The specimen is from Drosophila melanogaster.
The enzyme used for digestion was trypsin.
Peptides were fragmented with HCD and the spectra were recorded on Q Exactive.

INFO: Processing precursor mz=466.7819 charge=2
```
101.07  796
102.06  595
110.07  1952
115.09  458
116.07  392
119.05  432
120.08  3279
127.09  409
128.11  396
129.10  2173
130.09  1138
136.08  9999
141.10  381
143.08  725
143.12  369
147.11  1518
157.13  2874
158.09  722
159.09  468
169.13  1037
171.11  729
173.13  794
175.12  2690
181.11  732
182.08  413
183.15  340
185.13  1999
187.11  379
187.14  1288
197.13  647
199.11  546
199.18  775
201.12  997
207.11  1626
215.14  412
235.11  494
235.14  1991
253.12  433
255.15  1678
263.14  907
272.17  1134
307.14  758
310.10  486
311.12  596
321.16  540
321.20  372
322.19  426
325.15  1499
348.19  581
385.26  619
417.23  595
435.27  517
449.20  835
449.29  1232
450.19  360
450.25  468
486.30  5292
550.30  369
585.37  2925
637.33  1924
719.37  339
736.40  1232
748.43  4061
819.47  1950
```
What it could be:
1. LAYVTLPR (prob. 99%)
PTMs: none | Theoretical neutral mass: 931.5491 Da | Mass error: +0.2 ppm | Bonds covered: 7 of 7 | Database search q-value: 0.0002 | From protein: Large ribosomal subunit protein uL23m (mRpL23, Q9W021) | Location: 93-100 | Species: Drosophila melanogaster | Neutral mass: 931.549 Da
Peaks accounted for: 136.08: imm(Y), 157.13: a2, 158.09: y1-NH3, 173.13: internal VT-CO, 175.12: y1, 185.13: b2, 187.14: internal TL-CO, 197.13: internal TL-H2O, 201.12: internal VT, 207.11: internal AY-CO, 215.14: internal TL, 235.11: internal AY, 235.14: y4-NH3^2, 255.15: y2-NH3, 263.14: internal YV, 272.17: y2, 348.19: b3, 385.26: y3, 486.30: y4, 585.37: y5, 748.43: y6, 819.47: y7